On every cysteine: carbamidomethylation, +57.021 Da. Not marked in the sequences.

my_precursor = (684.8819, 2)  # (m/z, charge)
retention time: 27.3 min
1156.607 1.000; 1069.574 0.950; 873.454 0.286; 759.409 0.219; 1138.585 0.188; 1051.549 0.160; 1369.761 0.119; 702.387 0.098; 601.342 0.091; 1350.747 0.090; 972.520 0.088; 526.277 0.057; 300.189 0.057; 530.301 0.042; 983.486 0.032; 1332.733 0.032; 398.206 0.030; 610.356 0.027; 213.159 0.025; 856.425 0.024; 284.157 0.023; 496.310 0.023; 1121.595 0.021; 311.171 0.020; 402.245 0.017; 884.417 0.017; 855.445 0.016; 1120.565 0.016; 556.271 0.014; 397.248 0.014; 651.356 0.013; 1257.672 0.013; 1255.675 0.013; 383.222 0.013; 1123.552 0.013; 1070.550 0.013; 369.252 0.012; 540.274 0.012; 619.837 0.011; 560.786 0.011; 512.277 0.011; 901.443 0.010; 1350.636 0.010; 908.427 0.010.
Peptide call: IVSPVNGTAQNLR [confident]
Elemental formula: C58H101N19O19
Precursor error: -2.1 ppm
Share of listed intensity explained: 87%
Cleavages seen: 10 of 12
Species: Caulobacter vibrioides
Measured neutral mass: 1367.749 Da
Matched peaks: b2 213.159, b3 300.189, int(PVN) 311.171, a4 369.252, b4 397.248, y3 402.245, b5 496.310, y10-H2O++ 526.277, y4 530.301, int(PVNGTA) 540.274, y5 601.342, b6 610.356, y12-NH3++ 619.837, y6 702.387, y7 759.409, y8-H2O 855.445, y8-NH3 856.425, y8 873.454, y9 972.520, y10-H2O 1051.549, y10 1069.574, y11-H2O 1138.585, y11 1156.607, y12 1255.675

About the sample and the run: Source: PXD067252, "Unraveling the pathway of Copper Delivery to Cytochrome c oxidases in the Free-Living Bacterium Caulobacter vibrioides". Origin (species): Caulobacter vibrioides NA1000. Experimental condition: strain: NA1000; material: whole cells. Digestion enzyme: trypsin. Recorded on timsTOF Pro.